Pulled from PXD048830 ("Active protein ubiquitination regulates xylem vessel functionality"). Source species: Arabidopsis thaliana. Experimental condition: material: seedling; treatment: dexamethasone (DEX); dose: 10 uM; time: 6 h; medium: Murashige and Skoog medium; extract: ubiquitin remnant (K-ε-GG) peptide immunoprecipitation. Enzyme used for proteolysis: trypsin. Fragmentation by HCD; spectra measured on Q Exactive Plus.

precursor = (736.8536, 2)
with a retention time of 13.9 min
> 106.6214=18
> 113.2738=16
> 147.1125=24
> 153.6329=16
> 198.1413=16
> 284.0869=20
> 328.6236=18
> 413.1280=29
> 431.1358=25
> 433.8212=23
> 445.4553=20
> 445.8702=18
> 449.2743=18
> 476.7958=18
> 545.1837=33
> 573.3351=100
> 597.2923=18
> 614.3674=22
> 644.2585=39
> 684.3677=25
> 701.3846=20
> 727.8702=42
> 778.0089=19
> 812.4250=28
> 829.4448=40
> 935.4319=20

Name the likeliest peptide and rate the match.
1. [Acetyl]-GDSENVQQPSK[GG]K (confident)

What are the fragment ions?
  147.1125 y1 +K
  573.3351 y4 +PSK[GG]
  701.3846 y5 +Q
  829.4448 y6 +Q
  431.1358 b4
  545.1837 b5 +N
  644.2585 b6 +V
  684.3677 y5-NH3
  812.4250 y6-NH3
  284.0869 b3-H2O
  413.1280 b4-H2O

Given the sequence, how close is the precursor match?
The calculated value is m/z 736.8524, and the resulting error is +1.6 ppm.

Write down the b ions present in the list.
b4, b5 and b6.